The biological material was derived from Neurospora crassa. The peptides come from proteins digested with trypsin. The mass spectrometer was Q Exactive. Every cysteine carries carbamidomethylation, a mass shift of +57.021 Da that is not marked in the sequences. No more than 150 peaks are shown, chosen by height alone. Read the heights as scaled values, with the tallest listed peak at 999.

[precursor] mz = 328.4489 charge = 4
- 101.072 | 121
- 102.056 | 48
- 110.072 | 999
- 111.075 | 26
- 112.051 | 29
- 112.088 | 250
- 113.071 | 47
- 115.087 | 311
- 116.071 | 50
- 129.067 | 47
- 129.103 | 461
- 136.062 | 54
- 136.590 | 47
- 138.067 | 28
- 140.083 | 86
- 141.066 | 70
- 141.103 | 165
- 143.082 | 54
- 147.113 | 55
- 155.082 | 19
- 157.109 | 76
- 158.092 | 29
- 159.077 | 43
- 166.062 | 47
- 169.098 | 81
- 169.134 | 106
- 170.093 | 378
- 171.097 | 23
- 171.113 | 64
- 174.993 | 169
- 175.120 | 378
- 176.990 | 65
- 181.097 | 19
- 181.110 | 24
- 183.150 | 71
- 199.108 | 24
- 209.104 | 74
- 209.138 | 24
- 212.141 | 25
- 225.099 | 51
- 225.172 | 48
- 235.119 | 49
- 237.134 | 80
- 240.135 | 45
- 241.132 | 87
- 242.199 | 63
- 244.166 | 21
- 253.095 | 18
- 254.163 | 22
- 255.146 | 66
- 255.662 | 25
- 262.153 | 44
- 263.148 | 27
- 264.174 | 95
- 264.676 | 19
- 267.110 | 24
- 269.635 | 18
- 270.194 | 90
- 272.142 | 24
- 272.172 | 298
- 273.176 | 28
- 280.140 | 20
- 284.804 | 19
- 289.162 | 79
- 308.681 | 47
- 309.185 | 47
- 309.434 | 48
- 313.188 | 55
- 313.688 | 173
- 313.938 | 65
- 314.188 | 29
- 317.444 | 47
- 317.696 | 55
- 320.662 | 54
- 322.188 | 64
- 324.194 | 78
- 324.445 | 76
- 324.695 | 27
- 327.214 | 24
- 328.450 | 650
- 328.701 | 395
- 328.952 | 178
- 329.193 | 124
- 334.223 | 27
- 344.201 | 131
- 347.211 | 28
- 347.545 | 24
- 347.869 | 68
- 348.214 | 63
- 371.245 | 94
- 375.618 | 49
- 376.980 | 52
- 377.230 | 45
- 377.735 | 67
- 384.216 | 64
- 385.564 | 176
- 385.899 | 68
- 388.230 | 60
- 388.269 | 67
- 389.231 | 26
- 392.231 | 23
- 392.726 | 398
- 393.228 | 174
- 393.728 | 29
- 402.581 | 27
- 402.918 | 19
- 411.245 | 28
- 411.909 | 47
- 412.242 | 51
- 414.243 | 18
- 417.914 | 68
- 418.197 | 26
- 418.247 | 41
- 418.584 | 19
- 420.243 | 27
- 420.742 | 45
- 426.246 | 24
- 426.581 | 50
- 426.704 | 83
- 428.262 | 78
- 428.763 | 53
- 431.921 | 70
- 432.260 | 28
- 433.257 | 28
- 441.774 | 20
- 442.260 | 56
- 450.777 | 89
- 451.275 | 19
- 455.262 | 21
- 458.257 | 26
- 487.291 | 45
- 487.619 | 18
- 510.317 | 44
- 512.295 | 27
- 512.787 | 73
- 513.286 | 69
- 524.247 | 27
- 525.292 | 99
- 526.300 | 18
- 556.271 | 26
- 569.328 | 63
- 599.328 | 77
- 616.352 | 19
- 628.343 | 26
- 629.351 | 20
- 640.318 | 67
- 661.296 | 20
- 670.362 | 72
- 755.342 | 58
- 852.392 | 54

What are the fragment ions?
328.450 (precursor^4+) | 392.726 (y7^2+) | 328.701 (precursor^4+ isotope) | 175.120 (y1) | 272.172 (y2) | 112.088 (Imm-R-17) | 328.952 (precursor^4+ 2nd isotope) | 385.564 (y10^3+) | 393.228 (y7^2+ isotope) | 344.201 (y6^2+) | 264.174 (b4^2+) | 371.245 (b3) | 270.194 (b2) | 324.194 (precursor-17^4+) | 599.328 (y5-17) | 157.109 (y1-18) | 324.445 (precursor-17^4+ isotope) | 512.787 (y9-17^2+) | 670.362 (y6-17) | 513.286 (y9-17^2+ isotope) | 385.899 (y10^3+ isotope) | 347.869 (y9^3+) | 255.146 (y2-17) | 384.216 (y7-17^2+) | 242.199 (a2) | 569.328 (y10-17^2+) | 442.260 (b8^2+) | 136.590 (y2^2+) | 308.681 (y5^2+) | 510.317 (b4-17) | 262.153 (y7^3+) | 158.092 (y1-17) | 393.728 (y7^2+ 2nd isotope) | 273.176 (y2 isotope) | 433.257 (b8-18^2+) | 411.245 (y3-17) | 347.211 (b9^3+) | 324.695 (precursor-17^4+ 2nd isotope) | 512.295 (y4-17) | 255.662 (b4-17^2+) | 347.545 (b9^3+ isotope) | 426.246 (TRPA internal) | 254.163 (y2-18) | 616.352 (y5) | 264.676 (b4^2+ isotope)

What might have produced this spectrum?
RITRPASTRPR (very high)

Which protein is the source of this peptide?
Uncharacterized protein (NCU01310, Q1K7V7), residues 241 to 251.

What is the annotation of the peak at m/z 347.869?
The ion observed at m/z 347.869 is y9^3+. It represents the last 9 residues (TRPASTRPR), charge 3+.

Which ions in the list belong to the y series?
y1, y2, y5, y6, y7, y9 and y10.

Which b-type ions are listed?
b2, b3, b4, b8 and b9.